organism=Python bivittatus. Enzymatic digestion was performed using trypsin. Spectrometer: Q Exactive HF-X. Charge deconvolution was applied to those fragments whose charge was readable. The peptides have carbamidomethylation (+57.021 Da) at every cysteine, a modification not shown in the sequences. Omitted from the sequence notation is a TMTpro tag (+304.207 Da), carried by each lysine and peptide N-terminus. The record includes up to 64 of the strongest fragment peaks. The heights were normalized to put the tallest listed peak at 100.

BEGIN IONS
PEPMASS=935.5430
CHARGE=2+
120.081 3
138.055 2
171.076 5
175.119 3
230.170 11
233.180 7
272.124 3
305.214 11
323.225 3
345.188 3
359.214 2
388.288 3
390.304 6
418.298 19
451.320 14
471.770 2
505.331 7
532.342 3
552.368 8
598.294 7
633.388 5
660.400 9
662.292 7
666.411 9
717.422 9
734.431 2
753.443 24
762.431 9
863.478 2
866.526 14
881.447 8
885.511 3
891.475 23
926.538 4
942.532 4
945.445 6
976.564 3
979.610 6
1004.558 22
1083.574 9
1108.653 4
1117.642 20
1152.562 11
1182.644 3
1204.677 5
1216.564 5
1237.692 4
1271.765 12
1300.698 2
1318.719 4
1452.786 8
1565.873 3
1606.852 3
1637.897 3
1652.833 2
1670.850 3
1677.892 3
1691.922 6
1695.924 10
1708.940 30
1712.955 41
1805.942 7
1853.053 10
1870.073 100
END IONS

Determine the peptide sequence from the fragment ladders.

The precursor has m/z 935.5430 and charge 2+, which gives a neutral mass of 1869.071 Da.

y ladder as read from the C-terminus, with water plus a proton (19.018) as the base:
y1 451.320: +432.302 = K(+304.21)
y2 552.368: +101.048 = T
y3 666.411: +114.043 = N
y4 753.443: +87.032 = S
y5 866.526: +113.083 = L/I
y6 979.610: +113.084 = L/I
y7 1108.653: +129.043 = E
y8 1237.692: +129.039 = E
y10 1452.786: +215.094 = a gap, perhaps N + T, or Q + S
Step from the final y ion to the whole peptide (MH+): 417.29 = L/I with the terminal +304.21

For the b series, read from the N-terminus and start from a proton (1.007):
b1 418.298: +417.291 = L/I with the terminal +304.21
b2 505.331: +87.033 = S
b3 633.388: +128.057 = Q
b4 762.431: +129.043 = E
b5 891.475: +129.044 = E
b6 1004.558: +113.083 = L/I
b7 1117.642: +113.084 = L/I
b8 1204.677: +87.035 = S
b9 1318.719: +114.042 = N
MH+ minus water minus the last b ion: 533.35 = a gap, perhaps K(+304.21) + T

So the match is LSQEEIISNTK, and its mass works out to 1869.070 Da. The mass differences alone cannot distinguish L from I.

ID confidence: very strong, 99%
Ions assigned: cleaved tag = 305.21, a1 = 390.30, b1 = 418.30, y1 = 451.32, b2 = 505.33, y2 = 552.37, b3 = 633.39, y3 = 666.41, y4 = 753.44, b4 = 762.43, a5 = 863.48, y5 = 866.53, b5 = 891.48, precursor-H2O^2 = 926.54, a6 = 976.56, y6 = 979.61, b6 = 1004.56, y7 = 1108.65, b7 = 1117.64, b8 = 1204.68, y8 = 1237.69, b9-H2O = 1300.70, b9 = 1318.72, y10 = 1452.79, precursor = 1870.07